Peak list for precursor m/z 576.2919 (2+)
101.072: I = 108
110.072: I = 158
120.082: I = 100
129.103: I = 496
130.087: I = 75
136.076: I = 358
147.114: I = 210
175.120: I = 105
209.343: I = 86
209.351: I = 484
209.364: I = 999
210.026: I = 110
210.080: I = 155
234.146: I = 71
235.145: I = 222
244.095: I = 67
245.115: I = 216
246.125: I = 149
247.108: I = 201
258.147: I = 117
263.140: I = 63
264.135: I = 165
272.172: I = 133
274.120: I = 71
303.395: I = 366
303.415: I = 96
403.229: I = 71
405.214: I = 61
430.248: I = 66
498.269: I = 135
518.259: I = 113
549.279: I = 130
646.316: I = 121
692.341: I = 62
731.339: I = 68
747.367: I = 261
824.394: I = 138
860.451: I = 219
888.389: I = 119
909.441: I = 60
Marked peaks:
  147.114 y1
  403.229 y3
  518.259 y4
  646.316 y5
  747.367 y6
  860.451 y7
  405.214 b3
  129.103 y1-H2O
  130.087 y1-NH3
  258.147 y2-NH3
  274.120 b2-H2O
  731.339 b6-H2O
  101.072 a1
  264.135 a2
  136.076 imm Y
Peptide matches:
1. QYLTQDQQK: 99%
Intensity explained: 36%
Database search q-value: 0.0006
Neutral mass: 1150.569 Da
Specificity: one end was not made by the enzyme

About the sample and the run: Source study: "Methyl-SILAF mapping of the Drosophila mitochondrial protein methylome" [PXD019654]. The sample analysed here came from Drosophila melanogaster. Digestion protease: trypsin. The spectra were recorded with HCD fragmentation.